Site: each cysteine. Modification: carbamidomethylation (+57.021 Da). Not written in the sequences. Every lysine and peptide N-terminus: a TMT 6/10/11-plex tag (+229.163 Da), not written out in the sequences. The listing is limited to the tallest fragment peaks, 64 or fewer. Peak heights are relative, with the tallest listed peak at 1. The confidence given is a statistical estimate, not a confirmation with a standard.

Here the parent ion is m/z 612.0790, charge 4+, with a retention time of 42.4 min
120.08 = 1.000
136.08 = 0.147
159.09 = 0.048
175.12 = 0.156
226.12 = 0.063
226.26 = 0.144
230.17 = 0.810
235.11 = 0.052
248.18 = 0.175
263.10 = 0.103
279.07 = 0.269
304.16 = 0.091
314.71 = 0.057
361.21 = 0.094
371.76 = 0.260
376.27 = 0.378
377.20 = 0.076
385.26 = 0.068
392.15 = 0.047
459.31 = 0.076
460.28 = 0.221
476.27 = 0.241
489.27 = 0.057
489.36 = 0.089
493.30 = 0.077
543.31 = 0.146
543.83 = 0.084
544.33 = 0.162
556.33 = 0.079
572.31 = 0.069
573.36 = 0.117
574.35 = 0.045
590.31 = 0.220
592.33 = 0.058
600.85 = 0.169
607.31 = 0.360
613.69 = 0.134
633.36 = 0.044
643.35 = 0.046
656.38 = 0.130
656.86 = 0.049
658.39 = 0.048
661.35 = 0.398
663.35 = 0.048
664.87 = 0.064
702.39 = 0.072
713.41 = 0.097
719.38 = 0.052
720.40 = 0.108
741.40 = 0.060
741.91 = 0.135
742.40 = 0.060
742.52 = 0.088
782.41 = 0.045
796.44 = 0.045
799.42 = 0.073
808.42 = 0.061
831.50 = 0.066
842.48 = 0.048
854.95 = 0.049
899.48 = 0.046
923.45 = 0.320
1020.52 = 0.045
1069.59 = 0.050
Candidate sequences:
#1 M(ox)VMIQDGPQNTGADKPLR [weak]
#2 MVM(ox)IQDGPQNTGADKPLR [weak]
These differ only in where the modification sits.
Protein match: Far upstream element-binding protein 1 (FUBP1, Q96AE4)
Protein positions: 219-236
Observed mass: 2444.287 Da
Ion assignments, assuming the first: {"y1": 175.12, "whole tag": 230.17, "y4+++": 248.18, "y4++": 371.76, "b1": 377.20, "y3": 385.26, "b2": 476.27, "y7++": 493.30, "b3-CH4SO": 543.31, "y8++": 543.83, "ADK internal": 544.33, "y9-NH3++": 592.33, "y9++": 600.85, "b3": 607.31, "y10-NH3++": 656.38, "y10++": 664.87, "b4-H2O": 702.39, "y11++": 713.41, "b4": 720.40, "y12++": 741.91, "y4": 742.52, "y13++": 799.42, "y14-NH3++": 854.95, "b6-CH4SO": 899.48, "b7": 1020.52}

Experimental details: Source organism: Homo sapiens. Conditions of this sample: strain: SaOS-2; material: osteosarcoma cells; tmt mix: MST4 overexpression and empty vector control, three replicates each. Enzyme used for proteolysis: trypsin. Instrument used: Orbitrap Fusion. Fragmentation used: HCD.